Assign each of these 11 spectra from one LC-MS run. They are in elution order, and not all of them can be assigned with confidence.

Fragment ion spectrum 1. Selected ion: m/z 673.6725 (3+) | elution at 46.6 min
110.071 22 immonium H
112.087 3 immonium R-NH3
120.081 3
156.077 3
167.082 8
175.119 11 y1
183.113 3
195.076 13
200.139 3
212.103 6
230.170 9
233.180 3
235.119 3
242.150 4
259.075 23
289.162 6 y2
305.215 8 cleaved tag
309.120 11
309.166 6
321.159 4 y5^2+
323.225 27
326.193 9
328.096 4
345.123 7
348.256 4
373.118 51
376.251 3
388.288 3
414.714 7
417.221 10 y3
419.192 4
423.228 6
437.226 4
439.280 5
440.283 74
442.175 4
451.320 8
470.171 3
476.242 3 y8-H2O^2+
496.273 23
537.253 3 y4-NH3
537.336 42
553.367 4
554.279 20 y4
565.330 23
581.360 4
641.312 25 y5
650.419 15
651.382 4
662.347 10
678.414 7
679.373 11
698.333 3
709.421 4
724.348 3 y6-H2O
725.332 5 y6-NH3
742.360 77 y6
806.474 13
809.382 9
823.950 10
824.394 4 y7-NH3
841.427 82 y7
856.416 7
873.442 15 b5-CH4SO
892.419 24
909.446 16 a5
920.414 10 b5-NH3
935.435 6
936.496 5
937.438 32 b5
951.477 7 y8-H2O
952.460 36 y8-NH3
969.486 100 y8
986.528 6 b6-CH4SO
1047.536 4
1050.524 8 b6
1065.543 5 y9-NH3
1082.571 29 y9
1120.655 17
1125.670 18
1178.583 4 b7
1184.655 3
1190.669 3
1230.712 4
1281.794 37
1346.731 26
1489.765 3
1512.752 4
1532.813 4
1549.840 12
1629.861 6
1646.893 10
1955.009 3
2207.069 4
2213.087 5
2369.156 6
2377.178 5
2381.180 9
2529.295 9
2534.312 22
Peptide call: [+304.2071]-QM[+15.9949]N[-17.0265]PYIQVTSHQNR [50%]; or [+304.2071]-Q[-17.0265]M[+15.9949]NPYIQVTSHQNR [20%]

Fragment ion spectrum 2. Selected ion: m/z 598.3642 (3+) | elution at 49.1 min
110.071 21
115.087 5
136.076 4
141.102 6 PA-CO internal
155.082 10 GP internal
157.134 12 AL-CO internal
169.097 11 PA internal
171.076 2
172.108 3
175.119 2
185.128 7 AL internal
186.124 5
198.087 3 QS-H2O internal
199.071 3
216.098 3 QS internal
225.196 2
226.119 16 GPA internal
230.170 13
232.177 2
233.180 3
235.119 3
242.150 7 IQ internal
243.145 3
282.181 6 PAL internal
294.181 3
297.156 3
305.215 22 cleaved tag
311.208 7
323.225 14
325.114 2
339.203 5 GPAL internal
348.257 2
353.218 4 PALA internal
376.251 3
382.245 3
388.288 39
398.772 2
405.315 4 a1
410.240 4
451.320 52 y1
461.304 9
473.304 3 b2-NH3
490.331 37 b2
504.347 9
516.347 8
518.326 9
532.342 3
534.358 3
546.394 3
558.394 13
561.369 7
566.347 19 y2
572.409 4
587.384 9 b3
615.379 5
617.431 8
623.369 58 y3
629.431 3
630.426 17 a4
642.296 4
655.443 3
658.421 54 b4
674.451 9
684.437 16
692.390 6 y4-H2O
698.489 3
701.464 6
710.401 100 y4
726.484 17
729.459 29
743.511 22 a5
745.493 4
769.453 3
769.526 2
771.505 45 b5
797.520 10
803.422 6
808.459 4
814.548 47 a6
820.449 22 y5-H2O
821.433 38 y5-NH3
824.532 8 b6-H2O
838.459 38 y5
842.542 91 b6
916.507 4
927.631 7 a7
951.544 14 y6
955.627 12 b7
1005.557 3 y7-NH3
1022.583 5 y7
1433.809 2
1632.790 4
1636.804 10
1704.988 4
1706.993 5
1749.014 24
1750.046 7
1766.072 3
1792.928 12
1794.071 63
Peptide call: K[+304.2071]GPALAIQSGDK[+304.2071] [98%]

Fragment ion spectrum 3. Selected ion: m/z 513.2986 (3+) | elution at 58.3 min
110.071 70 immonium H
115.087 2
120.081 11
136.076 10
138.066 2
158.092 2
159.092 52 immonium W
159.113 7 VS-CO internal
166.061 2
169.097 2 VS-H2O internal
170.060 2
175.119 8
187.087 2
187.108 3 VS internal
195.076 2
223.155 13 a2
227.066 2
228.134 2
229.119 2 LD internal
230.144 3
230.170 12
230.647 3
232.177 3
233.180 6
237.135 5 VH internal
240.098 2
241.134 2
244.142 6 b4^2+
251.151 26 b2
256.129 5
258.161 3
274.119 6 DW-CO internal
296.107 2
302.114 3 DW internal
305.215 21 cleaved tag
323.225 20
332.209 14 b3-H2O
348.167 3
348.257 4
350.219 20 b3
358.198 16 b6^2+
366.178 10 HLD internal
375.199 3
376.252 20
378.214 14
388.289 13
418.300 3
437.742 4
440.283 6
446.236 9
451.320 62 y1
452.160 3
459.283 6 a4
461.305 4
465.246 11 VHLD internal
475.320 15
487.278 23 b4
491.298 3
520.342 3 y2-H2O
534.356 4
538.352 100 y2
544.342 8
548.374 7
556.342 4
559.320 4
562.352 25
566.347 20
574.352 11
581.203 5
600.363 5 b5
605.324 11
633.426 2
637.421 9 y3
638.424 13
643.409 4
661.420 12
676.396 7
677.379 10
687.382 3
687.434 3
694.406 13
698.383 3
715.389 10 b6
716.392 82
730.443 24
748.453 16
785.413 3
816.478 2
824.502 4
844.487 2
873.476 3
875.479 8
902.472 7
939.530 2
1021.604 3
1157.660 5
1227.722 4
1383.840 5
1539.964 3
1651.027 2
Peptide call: HLVHLDWVSK[+304.2071] [99%]

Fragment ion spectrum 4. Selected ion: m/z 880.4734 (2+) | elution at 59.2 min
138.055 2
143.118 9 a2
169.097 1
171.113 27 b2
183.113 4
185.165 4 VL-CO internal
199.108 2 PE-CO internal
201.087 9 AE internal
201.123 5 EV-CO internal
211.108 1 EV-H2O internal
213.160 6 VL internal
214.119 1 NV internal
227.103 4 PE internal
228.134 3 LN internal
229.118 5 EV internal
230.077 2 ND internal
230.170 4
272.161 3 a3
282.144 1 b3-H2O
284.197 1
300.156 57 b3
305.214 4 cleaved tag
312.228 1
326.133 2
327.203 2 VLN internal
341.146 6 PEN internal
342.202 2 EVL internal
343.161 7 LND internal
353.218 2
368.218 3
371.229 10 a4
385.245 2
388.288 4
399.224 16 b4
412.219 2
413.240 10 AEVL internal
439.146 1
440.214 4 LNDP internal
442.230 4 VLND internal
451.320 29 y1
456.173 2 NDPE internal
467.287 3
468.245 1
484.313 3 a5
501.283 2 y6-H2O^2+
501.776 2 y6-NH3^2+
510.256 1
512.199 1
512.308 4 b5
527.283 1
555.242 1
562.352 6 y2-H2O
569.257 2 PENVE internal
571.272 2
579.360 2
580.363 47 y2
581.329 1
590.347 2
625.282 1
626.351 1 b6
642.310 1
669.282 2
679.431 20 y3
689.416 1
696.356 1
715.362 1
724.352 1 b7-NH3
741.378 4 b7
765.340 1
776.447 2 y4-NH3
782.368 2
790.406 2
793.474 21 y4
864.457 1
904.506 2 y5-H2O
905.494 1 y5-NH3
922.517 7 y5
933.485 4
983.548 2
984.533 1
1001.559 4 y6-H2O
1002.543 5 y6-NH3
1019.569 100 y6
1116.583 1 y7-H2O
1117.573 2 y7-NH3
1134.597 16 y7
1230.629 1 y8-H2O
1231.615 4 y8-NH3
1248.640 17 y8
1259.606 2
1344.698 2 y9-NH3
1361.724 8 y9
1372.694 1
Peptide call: VAEVLNDPENVEK[+304.2071] [99%]

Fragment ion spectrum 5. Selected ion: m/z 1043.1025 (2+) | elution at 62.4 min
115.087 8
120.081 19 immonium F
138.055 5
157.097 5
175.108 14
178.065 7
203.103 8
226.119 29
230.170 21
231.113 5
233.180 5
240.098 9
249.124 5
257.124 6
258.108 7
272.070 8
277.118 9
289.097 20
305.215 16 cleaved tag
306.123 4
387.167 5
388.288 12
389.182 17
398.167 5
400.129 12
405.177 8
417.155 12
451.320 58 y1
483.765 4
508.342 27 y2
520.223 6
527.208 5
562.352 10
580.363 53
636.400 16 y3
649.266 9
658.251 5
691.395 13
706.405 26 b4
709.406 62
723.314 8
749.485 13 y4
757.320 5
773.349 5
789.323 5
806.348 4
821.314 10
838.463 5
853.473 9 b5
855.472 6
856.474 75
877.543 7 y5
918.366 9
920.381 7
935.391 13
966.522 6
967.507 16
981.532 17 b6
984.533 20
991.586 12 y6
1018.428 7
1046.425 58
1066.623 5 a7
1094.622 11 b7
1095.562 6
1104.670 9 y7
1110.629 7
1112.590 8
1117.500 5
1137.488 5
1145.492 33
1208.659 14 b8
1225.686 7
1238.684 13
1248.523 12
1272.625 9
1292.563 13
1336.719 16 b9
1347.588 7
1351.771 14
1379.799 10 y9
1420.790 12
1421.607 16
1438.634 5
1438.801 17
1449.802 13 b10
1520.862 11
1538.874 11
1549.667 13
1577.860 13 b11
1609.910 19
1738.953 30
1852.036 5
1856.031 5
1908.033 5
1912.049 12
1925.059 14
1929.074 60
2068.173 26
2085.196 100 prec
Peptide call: K[+304.2071]GTDFQLNQLQGK[+304.2071] [95%]

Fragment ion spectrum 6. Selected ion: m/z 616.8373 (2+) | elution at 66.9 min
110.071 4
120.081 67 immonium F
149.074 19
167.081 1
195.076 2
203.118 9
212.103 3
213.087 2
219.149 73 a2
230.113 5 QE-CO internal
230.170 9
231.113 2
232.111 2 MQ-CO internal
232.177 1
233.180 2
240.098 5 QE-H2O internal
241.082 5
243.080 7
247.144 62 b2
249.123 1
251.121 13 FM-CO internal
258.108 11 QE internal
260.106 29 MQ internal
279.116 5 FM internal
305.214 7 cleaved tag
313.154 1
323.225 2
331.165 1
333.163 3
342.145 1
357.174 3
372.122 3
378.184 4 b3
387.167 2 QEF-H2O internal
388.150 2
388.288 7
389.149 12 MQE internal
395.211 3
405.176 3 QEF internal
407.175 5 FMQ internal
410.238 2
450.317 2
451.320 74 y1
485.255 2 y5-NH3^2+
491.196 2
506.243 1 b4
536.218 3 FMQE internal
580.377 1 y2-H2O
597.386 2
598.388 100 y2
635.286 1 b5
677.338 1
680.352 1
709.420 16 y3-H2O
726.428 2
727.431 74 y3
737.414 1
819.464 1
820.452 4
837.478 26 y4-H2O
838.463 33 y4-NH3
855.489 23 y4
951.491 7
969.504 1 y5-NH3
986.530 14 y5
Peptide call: VFMQEFK[+304.2071] [98%]

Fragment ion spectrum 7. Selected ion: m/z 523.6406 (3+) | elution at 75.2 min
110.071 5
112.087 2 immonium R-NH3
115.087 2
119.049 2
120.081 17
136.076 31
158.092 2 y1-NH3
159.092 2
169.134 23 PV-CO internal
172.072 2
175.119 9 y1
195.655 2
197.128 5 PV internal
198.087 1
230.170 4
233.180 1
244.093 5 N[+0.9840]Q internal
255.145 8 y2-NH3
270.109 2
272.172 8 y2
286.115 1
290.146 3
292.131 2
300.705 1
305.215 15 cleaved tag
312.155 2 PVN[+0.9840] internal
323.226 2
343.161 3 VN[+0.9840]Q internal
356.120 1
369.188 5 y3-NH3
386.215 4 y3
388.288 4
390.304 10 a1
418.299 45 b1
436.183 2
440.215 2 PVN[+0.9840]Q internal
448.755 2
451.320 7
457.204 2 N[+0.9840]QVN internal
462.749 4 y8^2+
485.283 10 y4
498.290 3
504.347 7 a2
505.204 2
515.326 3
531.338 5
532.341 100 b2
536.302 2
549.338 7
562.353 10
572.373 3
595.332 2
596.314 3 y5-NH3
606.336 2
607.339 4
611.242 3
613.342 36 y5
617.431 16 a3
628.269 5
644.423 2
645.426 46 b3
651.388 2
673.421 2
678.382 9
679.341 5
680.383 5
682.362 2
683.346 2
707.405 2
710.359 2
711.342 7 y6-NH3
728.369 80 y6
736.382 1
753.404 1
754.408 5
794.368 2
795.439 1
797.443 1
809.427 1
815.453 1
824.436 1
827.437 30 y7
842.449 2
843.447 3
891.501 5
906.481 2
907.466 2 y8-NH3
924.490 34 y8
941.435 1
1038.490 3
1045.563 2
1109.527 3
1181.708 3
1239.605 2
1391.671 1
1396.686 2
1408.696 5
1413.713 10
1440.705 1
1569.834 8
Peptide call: [+304.2071]-LNIPVN[+0.9840]QVNPR [99%]

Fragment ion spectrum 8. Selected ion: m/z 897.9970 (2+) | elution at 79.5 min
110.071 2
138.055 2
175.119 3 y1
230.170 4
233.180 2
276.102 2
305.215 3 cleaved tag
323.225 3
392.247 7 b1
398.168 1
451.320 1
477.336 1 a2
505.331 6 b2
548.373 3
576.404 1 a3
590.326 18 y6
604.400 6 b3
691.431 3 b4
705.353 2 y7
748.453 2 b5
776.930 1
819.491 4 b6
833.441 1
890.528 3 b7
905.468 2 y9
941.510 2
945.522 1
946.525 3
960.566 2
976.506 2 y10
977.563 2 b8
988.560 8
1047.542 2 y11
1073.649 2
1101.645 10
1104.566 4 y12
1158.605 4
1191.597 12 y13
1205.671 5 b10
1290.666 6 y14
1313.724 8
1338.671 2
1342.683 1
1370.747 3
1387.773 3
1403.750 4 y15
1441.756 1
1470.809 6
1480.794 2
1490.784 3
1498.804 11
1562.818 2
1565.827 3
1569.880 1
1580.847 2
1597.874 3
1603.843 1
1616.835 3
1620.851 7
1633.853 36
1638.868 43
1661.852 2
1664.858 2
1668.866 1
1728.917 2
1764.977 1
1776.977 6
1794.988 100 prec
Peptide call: [+304.2071]-SLVSGAASLDASSLGR [99%]

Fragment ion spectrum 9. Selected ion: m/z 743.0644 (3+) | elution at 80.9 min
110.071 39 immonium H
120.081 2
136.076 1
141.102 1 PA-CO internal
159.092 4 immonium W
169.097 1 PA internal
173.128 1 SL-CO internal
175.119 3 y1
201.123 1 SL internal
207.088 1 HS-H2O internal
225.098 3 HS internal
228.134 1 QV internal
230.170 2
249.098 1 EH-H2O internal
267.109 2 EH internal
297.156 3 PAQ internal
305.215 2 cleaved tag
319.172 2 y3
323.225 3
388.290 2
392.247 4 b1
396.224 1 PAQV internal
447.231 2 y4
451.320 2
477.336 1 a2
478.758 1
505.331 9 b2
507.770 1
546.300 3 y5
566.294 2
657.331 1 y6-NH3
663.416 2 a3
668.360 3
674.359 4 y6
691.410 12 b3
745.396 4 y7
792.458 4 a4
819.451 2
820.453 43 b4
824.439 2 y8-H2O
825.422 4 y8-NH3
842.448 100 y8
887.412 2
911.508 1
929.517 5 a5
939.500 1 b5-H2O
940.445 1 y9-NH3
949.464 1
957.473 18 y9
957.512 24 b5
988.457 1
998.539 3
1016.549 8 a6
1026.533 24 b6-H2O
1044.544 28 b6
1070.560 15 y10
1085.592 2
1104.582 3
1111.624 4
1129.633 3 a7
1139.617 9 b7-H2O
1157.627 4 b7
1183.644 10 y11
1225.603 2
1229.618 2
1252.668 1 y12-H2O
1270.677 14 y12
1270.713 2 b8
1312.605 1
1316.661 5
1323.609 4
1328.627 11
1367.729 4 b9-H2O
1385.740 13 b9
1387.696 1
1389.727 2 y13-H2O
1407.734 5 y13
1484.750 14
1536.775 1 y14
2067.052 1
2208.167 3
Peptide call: [+304.2071]-SIWEHSLLDPAQVQSGR [99%]

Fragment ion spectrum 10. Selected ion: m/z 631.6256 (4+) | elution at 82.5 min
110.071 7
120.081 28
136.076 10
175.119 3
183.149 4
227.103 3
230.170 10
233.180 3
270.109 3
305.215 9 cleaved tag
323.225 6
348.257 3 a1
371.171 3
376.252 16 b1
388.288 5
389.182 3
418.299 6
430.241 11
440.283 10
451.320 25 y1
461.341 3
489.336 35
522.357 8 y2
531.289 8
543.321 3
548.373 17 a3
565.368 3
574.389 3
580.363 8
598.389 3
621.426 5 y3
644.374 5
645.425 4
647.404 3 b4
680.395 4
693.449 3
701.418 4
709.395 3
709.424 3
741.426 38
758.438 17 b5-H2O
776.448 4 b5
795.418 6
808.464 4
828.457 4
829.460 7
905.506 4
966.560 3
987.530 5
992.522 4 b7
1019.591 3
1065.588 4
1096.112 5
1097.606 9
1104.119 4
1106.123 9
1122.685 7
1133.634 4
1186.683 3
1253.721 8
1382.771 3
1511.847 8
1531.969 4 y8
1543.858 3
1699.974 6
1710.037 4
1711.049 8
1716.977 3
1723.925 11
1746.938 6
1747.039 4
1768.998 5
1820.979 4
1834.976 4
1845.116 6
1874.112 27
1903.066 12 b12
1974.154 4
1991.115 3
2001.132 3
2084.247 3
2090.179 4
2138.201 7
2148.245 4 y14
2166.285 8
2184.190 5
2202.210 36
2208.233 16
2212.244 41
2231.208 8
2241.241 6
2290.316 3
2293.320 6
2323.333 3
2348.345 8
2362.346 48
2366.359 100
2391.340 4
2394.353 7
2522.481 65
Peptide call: [+304.2071]-ASLAETDK[+304.2071]ITLEVAK[+304.2071] with a sodium ion in place of a proton (+21.982 Da) (unlocalised) [40%]

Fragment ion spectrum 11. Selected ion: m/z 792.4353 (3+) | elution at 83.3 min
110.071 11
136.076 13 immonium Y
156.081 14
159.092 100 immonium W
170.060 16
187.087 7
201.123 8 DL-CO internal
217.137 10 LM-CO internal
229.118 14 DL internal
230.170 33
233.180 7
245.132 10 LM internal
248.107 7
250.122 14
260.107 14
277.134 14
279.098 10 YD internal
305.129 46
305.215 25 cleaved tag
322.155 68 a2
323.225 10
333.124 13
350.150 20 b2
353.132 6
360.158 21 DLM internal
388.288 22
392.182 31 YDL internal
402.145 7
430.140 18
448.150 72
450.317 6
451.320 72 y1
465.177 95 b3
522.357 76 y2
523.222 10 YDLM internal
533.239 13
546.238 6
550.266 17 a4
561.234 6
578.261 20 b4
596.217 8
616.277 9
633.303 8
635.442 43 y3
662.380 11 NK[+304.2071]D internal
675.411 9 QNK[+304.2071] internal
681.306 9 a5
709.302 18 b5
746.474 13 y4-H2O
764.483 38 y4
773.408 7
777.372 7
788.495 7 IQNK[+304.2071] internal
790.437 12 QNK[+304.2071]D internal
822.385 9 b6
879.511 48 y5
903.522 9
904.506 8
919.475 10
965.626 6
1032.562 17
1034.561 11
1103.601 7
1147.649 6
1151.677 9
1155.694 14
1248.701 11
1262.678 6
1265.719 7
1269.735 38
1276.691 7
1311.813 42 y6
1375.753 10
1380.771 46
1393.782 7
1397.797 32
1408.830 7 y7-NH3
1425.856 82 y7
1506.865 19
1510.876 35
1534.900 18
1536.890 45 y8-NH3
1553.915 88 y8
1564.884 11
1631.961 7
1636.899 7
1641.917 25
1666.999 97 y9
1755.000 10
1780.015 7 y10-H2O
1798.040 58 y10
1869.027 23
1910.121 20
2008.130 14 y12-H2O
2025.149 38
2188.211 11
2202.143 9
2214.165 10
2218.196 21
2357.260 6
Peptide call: WYDLMIQNK[+304.2071]DELAK[+304.2071] [99%]

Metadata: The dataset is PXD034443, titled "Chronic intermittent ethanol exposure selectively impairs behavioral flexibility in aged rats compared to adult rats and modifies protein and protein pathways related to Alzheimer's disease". Origin (species): Rattus norvegicus. Experimental condition: material: hippocampus; time: young adult (8 weeks old at start); tmt mix: ethanol gavage and water gavage rats; fraction: 5. For digestion, trypsin was used. These spectra were measured on Q Exactive HF.